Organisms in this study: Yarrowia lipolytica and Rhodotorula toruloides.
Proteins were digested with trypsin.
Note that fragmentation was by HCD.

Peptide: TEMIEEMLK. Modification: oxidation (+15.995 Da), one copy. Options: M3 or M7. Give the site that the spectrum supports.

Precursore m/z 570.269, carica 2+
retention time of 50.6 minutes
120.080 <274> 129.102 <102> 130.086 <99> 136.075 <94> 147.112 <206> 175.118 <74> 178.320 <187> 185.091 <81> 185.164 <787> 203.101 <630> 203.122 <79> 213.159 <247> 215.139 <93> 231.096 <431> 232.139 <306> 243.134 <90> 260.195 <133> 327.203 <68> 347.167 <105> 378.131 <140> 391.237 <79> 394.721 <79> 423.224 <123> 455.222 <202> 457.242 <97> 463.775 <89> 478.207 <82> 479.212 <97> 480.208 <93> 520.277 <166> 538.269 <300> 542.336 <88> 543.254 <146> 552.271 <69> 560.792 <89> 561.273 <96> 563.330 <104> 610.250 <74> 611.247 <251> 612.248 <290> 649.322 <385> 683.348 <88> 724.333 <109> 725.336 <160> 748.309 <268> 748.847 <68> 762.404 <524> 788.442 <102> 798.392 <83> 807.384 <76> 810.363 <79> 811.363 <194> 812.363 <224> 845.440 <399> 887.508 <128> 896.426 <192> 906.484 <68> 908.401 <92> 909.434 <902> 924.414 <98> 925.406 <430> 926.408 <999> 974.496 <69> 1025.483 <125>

The modification is assigned to M3: TEM[Oxidation]IEEMLK. y4 at 520.277, y5 at 649.322 and y6 at 762.404 can be matched with the modification on M3, but not with it on M7.

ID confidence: very high, 99%
Fragment matches: 147.112: y1 | 260.195: y2 | 391.237: y3 | 520.277: y4 | 649.322: y5 | 762.404: y6 | 909.434: y7 | 455.222: y7^2 | 231.096: b2 | 378.131: b3 | 129.102: y1-18 | 130.086: y1-17 | 845.440: y7-64 | 423.224: y7-64^2 | 203.101: a2 | 538.269: prec-64^2